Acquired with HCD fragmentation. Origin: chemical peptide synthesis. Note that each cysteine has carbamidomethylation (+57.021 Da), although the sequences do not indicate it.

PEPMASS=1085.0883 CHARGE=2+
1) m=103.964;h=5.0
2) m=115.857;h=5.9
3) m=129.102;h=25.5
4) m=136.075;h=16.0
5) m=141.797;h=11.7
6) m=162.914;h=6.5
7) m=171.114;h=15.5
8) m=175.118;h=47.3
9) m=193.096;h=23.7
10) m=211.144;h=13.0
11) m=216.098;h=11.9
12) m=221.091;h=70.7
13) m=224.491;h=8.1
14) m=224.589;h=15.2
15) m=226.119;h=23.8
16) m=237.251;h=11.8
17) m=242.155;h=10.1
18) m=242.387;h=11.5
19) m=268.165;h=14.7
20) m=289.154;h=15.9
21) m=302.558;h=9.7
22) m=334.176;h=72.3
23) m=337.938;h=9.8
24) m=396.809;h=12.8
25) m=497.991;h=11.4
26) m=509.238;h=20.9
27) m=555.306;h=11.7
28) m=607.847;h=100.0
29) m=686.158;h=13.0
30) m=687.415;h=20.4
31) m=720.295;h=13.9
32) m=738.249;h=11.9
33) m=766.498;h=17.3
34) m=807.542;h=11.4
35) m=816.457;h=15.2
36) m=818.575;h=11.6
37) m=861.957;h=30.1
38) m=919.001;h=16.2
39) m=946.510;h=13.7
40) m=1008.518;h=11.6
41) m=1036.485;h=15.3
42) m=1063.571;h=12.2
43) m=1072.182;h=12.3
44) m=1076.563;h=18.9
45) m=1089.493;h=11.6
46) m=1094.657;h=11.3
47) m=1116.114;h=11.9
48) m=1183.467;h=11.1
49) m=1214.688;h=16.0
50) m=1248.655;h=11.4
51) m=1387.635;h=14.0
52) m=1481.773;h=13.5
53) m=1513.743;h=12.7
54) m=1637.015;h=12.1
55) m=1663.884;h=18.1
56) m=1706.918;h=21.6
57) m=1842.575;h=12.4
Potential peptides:
  GYLLPGAPADLREELGTQLR (prob. 0.90)
Mods: none
Formula: C96H157N27O30
Calculated mass: 2168.1590 Da
Cleavages seen: 7 of 19
Precursor neutral mass: 2168.162 Da
Stretches of unproven order: G1-Y2, P5-D10, L11-E13, L15-L19
Annotated peaks: imm Y at 136.075; internal LG at 171.114; y1 at 175.118; a2 at 193.096; internal LP at 211.144; b2 at 221.091; internal PGA at 226.119; internal LPG at 268.165; b3 at 334.176; internal PGAPAD at 509.238; y10²⁺ at 607.847; y6 at 687.415; y7 at 816.457; y16²⁺ at 861.957; prec-NH3²⁺ at 1076.563; y10 at 1214.688